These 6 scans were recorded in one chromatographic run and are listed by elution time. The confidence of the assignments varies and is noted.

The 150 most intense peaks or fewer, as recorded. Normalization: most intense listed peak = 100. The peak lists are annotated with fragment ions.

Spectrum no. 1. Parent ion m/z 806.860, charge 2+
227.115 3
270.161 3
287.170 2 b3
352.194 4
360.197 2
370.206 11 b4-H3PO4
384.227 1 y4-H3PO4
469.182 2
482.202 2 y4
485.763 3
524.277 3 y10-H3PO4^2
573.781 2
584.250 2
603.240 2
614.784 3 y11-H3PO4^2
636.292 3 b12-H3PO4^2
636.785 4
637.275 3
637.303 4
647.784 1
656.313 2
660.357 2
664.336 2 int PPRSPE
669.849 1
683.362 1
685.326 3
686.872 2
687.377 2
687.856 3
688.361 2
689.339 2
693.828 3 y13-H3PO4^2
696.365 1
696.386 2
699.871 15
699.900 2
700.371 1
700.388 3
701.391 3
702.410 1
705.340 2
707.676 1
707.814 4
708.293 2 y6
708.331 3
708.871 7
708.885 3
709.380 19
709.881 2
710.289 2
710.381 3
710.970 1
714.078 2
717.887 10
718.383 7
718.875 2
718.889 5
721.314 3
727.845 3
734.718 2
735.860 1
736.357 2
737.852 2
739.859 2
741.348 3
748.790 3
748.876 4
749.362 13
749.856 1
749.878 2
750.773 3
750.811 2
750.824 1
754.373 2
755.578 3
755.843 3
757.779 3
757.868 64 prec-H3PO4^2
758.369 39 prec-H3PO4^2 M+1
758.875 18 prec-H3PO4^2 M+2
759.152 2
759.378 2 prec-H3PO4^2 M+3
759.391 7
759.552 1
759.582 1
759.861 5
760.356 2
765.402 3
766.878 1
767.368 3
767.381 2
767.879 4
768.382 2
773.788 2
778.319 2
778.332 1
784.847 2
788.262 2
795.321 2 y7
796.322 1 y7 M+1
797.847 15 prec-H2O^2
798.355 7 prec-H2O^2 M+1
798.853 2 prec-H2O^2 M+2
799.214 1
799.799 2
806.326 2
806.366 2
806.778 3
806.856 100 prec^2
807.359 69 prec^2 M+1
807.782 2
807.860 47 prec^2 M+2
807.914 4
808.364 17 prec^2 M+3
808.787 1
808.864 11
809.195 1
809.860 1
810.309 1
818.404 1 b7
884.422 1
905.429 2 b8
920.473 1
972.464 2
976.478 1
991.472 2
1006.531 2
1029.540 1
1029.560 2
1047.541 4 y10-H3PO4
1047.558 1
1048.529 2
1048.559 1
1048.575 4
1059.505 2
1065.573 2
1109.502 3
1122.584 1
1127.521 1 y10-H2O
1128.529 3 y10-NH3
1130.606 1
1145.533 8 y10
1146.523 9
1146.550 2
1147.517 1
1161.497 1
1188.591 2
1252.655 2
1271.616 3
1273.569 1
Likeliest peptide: KGTT[+79.9663]PPRSPEAS[+79.9663]PK, 98%

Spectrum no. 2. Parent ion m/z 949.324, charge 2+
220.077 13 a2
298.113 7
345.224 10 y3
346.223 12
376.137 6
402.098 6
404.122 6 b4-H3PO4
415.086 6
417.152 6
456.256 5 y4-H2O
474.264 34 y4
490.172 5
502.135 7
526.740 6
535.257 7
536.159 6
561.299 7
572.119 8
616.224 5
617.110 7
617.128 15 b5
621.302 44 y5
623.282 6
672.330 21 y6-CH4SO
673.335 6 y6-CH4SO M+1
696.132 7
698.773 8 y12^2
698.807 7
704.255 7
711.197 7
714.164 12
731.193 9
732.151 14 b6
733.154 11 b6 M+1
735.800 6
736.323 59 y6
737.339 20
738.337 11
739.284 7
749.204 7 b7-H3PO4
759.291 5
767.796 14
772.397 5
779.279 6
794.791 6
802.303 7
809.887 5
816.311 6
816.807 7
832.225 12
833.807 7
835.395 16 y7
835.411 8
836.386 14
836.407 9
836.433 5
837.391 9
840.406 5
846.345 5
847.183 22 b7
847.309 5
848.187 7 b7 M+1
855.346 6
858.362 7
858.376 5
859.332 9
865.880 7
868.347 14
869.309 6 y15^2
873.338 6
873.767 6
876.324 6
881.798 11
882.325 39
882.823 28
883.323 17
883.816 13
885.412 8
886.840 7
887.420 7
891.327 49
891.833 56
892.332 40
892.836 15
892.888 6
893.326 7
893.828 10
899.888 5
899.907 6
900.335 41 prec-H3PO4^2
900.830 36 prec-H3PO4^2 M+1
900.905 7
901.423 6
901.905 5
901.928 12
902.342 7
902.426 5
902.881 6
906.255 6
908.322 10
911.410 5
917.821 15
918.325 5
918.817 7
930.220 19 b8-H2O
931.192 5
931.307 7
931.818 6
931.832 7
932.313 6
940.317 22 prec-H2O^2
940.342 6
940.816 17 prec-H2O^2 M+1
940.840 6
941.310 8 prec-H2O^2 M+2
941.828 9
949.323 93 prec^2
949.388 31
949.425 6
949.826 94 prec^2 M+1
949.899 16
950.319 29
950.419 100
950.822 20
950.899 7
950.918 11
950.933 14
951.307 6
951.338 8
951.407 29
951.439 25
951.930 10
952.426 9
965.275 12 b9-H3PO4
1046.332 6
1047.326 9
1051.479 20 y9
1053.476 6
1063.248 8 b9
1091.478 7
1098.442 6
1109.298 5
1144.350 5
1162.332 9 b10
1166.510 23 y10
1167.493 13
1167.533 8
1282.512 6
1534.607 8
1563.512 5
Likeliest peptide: C[+57.0215]SSS[+79.9663]DDDTDVDM[+15.9949]EGLR, 50% / C[+57.0215]SS[+79.9663]SDDDTDVDM[+15.9949]EGLR, 25% / C[+57.0215]S[+79.9663]SSDDDTDVDM[+15.9949]EGLR, 20%

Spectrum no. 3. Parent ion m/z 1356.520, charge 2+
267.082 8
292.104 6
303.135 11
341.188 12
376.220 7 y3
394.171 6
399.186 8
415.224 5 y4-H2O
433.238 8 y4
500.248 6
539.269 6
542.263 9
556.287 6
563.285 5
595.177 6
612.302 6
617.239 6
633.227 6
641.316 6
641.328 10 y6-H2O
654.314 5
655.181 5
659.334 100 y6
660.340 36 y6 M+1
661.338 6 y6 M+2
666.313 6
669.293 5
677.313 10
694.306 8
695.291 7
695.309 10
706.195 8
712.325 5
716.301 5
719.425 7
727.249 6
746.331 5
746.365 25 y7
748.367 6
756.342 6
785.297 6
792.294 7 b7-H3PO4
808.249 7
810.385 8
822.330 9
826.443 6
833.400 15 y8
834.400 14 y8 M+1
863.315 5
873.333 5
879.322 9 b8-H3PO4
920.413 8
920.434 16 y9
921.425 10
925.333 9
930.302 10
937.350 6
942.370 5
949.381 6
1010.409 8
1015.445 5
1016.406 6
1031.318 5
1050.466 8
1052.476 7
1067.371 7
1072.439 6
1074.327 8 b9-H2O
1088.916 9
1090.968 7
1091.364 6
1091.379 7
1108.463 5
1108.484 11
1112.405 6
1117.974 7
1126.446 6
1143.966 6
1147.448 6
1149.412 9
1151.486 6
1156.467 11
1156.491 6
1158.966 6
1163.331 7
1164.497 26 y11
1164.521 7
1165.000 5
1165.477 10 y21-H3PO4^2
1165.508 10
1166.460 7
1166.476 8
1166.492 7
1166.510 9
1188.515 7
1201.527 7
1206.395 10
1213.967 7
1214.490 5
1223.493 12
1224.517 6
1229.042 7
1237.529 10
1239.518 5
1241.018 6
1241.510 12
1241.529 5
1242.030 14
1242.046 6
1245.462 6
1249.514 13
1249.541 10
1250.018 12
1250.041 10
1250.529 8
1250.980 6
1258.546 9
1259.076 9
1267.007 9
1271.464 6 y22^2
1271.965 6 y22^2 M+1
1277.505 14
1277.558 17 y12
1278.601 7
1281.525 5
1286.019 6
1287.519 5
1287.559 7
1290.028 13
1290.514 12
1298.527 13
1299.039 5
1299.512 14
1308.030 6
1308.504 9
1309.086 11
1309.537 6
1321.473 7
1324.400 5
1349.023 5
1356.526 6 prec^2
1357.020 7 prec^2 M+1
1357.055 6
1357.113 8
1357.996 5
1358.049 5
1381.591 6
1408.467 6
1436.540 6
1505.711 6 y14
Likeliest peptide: GLNT[+79.9663]S[+79.9663]QESDDDILDESSSPEGTQK, 40% / GLNTS[+79.9663]QES[+79.9663]DDDILDESSSPEGTQK, 35% / GLNT[+79.9663]SQES[+79.9663]DDDILDESSSPEGTQK, 20%

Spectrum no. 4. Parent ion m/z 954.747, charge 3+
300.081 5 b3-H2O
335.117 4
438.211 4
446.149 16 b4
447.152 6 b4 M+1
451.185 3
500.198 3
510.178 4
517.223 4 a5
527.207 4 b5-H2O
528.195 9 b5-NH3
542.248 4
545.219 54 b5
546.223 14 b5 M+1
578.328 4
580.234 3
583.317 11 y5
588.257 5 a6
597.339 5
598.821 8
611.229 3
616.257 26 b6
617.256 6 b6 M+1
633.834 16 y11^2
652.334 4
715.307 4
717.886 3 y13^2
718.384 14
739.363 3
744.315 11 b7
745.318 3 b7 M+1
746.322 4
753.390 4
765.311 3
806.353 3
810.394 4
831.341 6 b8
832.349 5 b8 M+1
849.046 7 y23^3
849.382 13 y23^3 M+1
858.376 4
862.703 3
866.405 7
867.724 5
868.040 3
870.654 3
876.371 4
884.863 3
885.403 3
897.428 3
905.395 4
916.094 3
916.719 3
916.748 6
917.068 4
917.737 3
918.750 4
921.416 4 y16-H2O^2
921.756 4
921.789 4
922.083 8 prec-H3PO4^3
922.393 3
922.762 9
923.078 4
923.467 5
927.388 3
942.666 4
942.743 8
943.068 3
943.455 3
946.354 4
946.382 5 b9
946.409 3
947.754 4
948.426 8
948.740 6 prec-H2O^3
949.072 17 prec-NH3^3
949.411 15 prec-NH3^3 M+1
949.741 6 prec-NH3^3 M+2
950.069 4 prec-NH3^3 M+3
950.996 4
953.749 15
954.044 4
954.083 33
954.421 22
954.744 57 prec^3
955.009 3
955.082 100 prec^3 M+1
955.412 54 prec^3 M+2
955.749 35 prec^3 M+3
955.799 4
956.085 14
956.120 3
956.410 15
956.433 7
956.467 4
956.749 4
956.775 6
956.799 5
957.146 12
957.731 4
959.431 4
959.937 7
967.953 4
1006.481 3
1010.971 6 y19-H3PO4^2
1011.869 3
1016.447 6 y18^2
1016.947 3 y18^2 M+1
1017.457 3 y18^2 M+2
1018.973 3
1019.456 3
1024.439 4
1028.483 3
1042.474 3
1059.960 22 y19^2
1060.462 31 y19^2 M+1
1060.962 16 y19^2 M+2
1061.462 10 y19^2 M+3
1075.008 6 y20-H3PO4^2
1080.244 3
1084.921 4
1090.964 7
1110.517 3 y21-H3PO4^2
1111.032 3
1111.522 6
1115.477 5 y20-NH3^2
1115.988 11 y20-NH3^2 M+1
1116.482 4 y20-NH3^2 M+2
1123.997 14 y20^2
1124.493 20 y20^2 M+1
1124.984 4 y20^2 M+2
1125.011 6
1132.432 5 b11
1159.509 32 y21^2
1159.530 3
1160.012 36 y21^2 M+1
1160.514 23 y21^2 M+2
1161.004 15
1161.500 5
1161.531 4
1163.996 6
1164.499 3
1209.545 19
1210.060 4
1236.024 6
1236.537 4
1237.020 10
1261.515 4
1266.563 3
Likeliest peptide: DSDQVAQSDGEES[+79.9663]PAAEEQLLGEHIK, 90%

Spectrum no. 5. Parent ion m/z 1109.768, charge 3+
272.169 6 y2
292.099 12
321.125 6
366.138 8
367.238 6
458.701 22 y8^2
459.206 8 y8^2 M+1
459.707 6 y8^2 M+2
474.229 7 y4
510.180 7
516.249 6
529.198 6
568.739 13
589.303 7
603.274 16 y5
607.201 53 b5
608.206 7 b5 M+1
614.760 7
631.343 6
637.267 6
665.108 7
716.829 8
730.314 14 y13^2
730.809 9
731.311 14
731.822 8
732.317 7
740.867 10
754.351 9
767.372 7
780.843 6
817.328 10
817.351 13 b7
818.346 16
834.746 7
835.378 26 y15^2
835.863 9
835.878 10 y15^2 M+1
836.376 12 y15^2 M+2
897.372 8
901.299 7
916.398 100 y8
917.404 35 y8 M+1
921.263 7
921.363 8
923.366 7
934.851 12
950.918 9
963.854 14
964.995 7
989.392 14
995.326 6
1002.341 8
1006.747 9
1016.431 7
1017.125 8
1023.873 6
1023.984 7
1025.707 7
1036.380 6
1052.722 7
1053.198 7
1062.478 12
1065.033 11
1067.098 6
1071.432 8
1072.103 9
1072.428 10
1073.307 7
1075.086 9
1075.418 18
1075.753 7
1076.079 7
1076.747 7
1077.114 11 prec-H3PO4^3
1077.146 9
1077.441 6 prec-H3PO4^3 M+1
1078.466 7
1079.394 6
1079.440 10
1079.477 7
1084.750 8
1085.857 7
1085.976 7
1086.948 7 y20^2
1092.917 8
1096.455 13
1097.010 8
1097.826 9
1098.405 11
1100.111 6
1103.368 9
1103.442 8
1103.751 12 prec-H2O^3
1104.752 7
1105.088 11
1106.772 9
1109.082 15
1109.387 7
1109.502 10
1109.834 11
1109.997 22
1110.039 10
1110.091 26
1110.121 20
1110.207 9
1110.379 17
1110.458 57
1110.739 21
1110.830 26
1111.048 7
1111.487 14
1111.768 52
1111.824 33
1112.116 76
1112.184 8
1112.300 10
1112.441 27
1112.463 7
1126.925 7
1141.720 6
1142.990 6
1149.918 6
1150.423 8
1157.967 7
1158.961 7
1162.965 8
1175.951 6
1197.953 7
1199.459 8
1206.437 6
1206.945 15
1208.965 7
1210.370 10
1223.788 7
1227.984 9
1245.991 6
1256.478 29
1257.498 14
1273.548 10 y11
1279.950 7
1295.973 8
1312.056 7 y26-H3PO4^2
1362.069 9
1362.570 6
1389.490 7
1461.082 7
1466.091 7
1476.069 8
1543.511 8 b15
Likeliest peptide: M[+15.9949]QEDSPLGGGS[+79.9663]SGEDDPLGEEDLPSEEDSPR, 45% / M[+15.9949]QEDSPLGGGSS[+79.9663]GEDDPLGEEDLPSEEDSPR, 30% / M[+15.9949]QEDS[+79.9663]PLGGGSSGEDDPLGEEDLPSEEDSPR, 10%

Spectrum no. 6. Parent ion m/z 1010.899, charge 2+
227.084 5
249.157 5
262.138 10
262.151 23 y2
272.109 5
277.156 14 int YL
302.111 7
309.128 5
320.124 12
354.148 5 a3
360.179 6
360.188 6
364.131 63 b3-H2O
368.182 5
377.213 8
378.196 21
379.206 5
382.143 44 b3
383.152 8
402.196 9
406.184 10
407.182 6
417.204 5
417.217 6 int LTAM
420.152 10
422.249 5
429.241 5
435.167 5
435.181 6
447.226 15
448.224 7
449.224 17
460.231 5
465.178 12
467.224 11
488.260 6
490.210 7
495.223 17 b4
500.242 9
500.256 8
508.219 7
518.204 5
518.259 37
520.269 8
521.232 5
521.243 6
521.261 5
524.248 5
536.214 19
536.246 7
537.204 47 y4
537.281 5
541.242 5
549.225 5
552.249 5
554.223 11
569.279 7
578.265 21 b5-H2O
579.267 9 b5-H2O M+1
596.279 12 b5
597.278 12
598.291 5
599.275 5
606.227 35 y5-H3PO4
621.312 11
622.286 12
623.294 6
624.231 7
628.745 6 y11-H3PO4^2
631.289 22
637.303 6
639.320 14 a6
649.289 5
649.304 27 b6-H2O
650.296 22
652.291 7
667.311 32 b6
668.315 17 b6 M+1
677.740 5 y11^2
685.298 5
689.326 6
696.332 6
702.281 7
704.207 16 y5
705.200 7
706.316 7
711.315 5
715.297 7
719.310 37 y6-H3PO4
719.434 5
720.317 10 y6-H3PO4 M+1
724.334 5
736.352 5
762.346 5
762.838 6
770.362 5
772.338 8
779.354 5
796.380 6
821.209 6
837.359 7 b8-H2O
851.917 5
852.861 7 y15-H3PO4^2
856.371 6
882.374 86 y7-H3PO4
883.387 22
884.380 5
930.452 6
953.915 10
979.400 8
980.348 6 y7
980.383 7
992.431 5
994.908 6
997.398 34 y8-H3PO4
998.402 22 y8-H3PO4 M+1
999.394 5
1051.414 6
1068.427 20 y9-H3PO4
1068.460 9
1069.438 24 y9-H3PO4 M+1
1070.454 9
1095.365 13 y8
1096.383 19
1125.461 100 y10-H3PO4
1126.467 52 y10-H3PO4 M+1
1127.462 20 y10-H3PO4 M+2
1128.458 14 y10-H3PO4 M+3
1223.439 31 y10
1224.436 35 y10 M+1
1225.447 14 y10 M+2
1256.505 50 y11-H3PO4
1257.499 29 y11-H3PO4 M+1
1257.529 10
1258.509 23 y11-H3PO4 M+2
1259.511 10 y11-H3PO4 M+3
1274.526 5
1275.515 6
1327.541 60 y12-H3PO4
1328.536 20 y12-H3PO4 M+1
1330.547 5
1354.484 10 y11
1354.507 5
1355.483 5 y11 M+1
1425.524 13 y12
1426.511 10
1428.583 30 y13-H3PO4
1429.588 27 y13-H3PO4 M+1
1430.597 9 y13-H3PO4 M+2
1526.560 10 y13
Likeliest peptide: MSYLTAMGADYLS[+79.9663]C[+57.0215]DSR, 99%

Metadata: The sample was taken from Homo sapiens. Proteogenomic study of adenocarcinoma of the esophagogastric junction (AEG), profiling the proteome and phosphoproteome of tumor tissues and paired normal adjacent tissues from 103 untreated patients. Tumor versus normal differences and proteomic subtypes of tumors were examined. Tissue ground in liquid nitrogen, Triton X-100 lysis, TCA precipitation, trypsin digestion; IMAC phosphopeptide enrichment for phosphoproteome; nanoElute nanoLC on 25 cm C18 column, timsTOF Pro in PASEF mode. Enzyme: trypsin.